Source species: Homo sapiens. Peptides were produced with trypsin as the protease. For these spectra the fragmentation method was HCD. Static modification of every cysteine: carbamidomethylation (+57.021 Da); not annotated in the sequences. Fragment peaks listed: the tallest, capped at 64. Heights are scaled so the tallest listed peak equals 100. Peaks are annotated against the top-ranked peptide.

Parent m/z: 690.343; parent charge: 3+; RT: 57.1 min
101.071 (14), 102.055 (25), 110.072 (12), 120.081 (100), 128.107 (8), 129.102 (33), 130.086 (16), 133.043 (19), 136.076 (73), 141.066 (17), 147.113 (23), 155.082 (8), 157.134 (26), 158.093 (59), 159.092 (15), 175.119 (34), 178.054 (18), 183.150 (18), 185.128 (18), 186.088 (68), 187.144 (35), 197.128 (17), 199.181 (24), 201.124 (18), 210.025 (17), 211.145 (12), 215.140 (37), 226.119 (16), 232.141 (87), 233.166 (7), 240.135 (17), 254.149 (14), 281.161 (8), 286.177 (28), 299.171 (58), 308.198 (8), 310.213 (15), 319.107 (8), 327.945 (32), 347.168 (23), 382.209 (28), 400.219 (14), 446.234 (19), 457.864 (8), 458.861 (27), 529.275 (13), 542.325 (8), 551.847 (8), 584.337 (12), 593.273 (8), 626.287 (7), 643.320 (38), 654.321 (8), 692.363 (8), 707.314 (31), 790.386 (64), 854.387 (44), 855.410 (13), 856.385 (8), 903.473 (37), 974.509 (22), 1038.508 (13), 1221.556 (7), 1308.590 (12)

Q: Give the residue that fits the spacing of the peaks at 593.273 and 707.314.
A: Here the gap is 114.041, a match for asparagine (N) with its residue mass of 114.043.

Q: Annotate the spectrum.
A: {"y1": 175.119, "y2": 232.141, "y3": 347.168, "y4": 446.234, "y5": 593.273, "y6": 707.314, "y7": 854.387, "y9": 1038.508, "b2": 186.088, "b3": 299.171, "b4": 400.219, "b6": 584.337, "y5-64": 529.275, "y6-64": 643.320, "y7-64": 790.386, "y8-64": 903.473, "y9-64": 974.509, "b3-18": 281.161, "b4-18": 382.209, "a2": 158.093, "int(AIT)": 286.177, "int(SCA)": 319.107, "F immonium": 120.081, "C(cam) immonium": 133.043}

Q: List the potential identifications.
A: NAITIALSSCALFNM(ox)VDGR
Est. probability: 0.99

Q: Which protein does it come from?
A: Cytosolic 5'-nucleotidase 1B (NT5C1B, Q96P26), residues 306 to 324.

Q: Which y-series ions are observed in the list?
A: y1, y2, y3, y4, y5, y6, y7 and y9.

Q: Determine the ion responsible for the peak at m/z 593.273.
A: Identity of m/z 593.273: y5 - the last 5 residues (MVDGR), charge 1+.